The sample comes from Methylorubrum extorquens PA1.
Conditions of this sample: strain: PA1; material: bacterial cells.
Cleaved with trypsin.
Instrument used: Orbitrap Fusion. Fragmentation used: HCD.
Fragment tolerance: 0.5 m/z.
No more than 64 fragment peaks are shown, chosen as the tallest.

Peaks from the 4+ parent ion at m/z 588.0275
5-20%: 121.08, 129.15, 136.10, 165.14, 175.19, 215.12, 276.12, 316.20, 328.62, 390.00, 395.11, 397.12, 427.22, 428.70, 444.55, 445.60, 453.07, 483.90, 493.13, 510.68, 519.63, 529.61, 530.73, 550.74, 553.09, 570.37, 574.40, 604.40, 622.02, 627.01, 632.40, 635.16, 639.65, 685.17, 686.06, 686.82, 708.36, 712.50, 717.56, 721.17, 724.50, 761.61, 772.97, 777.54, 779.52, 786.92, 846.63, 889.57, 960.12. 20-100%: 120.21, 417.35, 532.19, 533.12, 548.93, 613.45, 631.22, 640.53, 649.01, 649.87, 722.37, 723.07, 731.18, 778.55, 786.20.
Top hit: EAHGPGERDEFAFQFVDLER, 0.99
PTMs: none | Chemical formula: C104H149N29O34 | Calculated monoisotopic mass: 2348.0822 Da | Mass error: -0.5 ppm | Intensity explained: 51% | Bonds covered: 9 of 19 | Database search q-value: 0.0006 | Observed mass: 2348.081 Da | Stretches of unproven order: E1-G4, P5-F11, L18-E19
Assignments:
120.21: Imm-F
649.01: b12^2
631.22: y5
532.19: y4
613.45: b11^2
778.55: y6
722.37: b13^2
786.20: b14^2
417.35: y3
604.40: b11-H2O^2
632.40: y5 M+1
175.19: y1
779.52: y6 M+1
530.73: b10-H2O^2
777.54: b14-H2O^2
395.11: b4
316.20: y5^2
889.57: y7-NH3
390.00: y6^2